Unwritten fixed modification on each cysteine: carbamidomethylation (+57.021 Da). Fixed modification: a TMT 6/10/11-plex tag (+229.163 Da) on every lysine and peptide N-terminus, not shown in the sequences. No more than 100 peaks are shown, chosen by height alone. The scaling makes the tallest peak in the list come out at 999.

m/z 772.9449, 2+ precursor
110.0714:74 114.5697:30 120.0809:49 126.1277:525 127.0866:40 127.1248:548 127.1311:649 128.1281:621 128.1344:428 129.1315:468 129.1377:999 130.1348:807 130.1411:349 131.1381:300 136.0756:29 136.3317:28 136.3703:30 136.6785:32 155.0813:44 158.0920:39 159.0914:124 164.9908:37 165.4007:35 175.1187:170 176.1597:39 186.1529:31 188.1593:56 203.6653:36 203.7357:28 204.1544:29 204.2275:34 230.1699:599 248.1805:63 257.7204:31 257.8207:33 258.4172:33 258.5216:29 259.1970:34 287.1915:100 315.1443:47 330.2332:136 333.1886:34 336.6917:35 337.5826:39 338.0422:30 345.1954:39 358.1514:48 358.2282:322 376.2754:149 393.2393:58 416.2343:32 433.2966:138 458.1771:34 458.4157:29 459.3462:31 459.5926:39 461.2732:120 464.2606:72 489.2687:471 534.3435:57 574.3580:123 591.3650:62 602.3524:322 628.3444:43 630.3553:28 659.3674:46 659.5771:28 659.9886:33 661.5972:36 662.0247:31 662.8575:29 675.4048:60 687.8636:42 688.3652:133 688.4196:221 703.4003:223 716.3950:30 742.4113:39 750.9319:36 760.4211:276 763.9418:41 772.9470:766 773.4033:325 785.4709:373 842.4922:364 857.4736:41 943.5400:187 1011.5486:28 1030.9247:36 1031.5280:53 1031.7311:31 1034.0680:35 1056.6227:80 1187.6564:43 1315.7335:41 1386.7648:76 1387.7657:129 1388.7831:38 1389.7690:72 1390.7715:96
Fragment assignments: {"376.2754": "y1", "433.2966": "y2", "534.3435": "y3", "591.3650": "y4", "688.4196": "y5", "785.4709": "y6", "393.2393": "y6 2+", "842.4922": "y7", "943.5400": "y8", "1056.6227": "y9", "1187.6564": "y10", "287.1915": "b1", "358.2282": "b2", "489.2687": "b3", "602.3524": "b4", "703.4003": "b5", "760.4211": "b6", "857.4736": "b7", "1011.5486": "b9", "742.4113": "b6-H2O", "259.1970": "a1", "330.2332": "a2", "461.2732": "a3", "574.3580": "a4", "675.4048": "a5", "763.9418": "prec-H2O 2+", "772.9470": "prec 2+", "127.0866": "GP-CO internal", "155.0813": "GP internal", "230.1699": "intact tag", "126.1277": "reporter ion", "127.1248": "reporter ion", "127.1311": "reporter ion", "128.1281": "reporter ion", "128.1344": "reporter ion", "129.1315": "reporter ion", "129.1377": "reporter ion", "130.1348": "reporter ion", "130.1411": "reporter ion", "131.1381": "reporter ion"}
Possible sequences:
* GAMLTGPPGTGK [0.99]
Modified residues: only the fixed ones | Chemical formula: C62[13C]8H119N15[15N]2O19S | Theoretical neutral mass: 1543.8798 Da | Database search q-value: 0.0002 | Protein: Mitochondrial inner membrane m-AAA protease component AFG3L1 (Afg3l1, Q920A7) | Location: 335-346 | Protein's organism: Mus musculus

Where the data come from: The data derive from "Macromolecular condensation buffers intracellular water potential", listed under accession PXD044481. The sample was taken from Mus musculus. The sample: material: primary lung fibroblasts; tmt channels: control, hypoosmotic, hyperosmotic, low temperature, high temperature (duplicates) mixed in one run. Proteolysis: trypsin. How were the spectra acquired? On Q Exactive, using HCD.